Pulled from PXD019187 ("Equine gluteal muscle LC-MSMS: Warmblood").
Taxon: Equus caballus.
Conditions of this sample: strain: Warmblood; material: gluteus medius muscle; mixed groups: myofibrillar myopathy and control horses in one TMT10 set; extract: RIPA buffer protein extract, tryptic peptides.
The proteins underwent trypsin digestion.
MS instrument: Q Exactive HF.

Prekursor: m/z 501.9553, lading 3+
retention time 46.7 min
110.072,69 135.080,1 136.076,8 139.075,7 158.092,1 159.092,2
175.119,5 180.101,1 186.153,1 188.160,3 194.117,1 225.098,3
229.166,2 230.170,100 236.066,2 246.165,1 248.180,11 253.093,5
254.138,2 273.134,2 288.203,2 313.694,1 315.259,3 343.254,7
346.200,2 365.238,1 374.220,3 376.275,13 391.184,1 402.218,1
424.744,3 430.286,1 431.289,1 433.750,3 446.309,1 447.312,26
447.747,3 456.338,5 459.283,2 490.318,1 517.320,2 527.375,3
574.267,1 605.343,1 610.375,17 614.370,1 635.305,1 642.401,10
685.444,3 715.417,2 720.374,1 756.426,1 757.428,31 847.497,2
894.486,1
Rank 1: (+229.16)-LIADDHYAK(+229.16)
Match probability: 99%
Other candidates: none found
Modified residues: a TMT 6/10/11-plex tag on the N-terminus and a TMT 6/10/11-plex tag on K9; Backbone bonds with an ion: 8 of 8; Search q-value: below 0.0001; Protein: Spectrin alpha, erythrocytic 1 (SPTA1, F6ZK25); Protein's organism: Equus caballus; Observed mass: 1502.844 Da; Residues the ladder does not order: none
Annotated peaks:
110.072,69 [imm H] 135.080,1 [n/a] 136.076,8 [imm Y] 139.075,7 [n/a] 158.092,1 [n/a] 159.092,2 [n/a]
175.119,5 [n/a] 180.101,1 [n/a] 186.153,1 [n/a] 188.160,3 [n/a] 194.117,1 [n/a] 225.098,3 [internal DH-CO]
229.166,2 [n/a] 230.170,100 [tag ion] 236.066,2 [n/a] 246.165,1 [n/a] 248.180,11 [n/a] 253.093,5 [internal DH]
254.138,2 [n/a] 273.134,2 [n/a] 288.203,2 [n/a] 313.694,1 [n/a] 315.259,3 [a1] 343.254,7 [b1]
346.200,2 [n/a] 365.238,1 [n/a] 374.220,3 [y4++] 376.275,13 [y1] 391.184,1 [n/a] 402.218,1 [n/a]
424.744,3 [n/a] 430.286,1 [y2-NH3] 431.289,1 [n/a] 433.750,3 [n/a] 446.309,1 [n/a] 447.312,26 [y2]
447.747,3 [b6++] 456.338,5 [b2] 459.283,2 [n/a] 490.318,1 [n/a] 517.320,2 [n/a] 527.375,3 [b3]
574.267,1 [n/a] 605.343,1 [n/a] 610.375,17 [y3] 614.370,1 [n/a] 635.305,1 [n/a] 642.401,10 [b4]
685.444,3 [n/a] 715.417,2 [n/a] 720.374,1 [n/a] 756.426,1 [n/a] 757.428,31 [b5] 847.497,2 [n/a]
894.486,1 [b6]